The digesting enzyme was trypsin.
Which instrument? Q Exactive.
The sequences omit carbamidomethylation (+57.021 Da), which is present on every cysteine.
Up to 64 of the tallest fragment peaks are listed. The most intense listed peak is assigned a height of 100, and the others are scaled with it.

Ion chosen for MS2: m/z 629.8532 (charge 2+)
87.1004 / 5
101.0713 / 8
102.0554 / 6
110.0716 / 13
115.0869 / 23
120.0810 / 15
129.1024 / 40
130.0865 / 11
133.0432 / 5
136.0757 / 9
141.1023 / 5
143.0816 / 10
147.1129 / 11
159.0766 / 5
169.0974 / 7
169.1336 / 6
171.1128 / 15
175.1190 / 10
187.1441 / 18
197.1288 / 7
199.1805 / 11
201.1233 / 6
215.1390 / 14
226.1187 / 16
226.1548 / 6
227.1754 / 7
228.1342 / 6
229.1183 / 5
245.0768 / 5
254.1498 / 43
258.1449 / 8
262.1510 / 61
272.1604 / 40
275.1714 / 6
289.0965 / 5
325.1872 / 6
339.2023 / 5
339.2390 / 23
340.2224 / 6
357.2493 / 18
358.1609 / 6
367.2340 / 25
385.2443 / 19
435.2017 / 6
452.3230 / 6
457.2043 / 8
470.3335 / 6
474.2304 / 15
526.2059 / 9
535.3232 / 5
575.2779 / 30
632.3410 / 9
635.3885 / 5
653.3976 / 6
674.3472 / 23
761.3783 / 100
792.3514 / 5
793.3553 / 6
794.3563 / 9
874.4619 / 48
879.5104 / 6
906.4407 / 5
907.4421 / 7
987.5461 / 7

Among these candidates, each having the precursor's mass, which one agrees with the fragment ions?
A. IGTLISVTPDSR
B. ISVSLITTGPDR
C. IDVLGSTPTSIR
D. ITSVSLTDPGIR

A, sequence IGTLISVTPDSR.

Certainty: 99%
Peak identities: 175.1190 -> y1, 262.1510 -> y2, 474.2304 -> y4, 575.2779 -> y5, 674.3472 -> y6, 761.3783 -> y7, 874.4619 -> y8, 987.5461 -> y9, 171.1128 -> b2, 272.1604 -> b3, 385.2443 -> b4, 457.2043 -> y4-17, 254.1498 -> b3-18, 367.2340 -> b4-18, 357.2493 -> a4, 159.0766 -> int GT, 187.1441 -> int TL-28, 197.1288 -> int TL-18, 199.1805 -> int LI-28, 201.1233 -> int IS, 215.1390 -> int TL, 227.1754 -> int LI